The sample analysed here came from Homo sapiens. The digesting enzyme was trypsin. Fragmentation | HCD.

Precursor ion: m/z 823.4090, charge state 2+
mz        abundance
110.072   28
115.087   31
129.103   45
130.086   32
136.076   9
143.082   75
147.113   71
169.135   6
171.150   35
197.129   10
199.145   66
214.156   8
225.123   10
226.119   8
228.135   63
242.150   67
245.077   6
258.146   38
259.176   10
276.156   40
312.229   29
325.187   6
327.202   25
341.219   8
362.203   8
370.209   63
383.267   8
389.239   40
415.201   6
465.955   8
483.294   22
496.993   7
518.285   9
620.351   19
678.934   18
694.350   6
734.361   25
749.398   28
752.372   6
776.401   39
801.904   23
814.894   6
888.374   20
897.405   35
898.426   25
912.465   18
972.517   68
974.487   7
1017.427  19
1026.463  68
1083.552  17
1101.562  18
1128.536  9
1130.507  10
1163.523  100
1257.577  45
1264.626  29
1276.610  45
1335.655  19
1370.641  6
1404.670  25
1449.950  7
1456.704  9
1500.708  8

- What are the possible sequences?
  (+43.01)-VVQLHEYSEELEK (99%)

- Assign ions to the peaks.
  110.072,H immonium
115.087,a1
129.103,y1-H2O
130.086,y1-NH3
136.076,Y immonium
143.082,b1
147.113,y1
214.156,a2
228.135,internal-VQ
242.150,b2
258.146,y2-H2O
276.156,y2
341.219,internal-VQL
370.209,b3
389.239,y3
483.294,b4
518.285,y4
620.351,b5
734.361,y6
749.398,b6
752.372,y12^2
814.894,prec-NH3^2
912.465,b7
1026.463,y8
1128.536,b9
1163.523,y9
1257.577,b10
1276.610,y10
1404.670,y11

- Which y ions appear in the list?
  y1, y2, y3, y4, y6, y8, y9, y10, y11 and y12.

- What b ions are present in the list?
  b1, b2, b3, b4, b5, b6, b7, b9 and b10.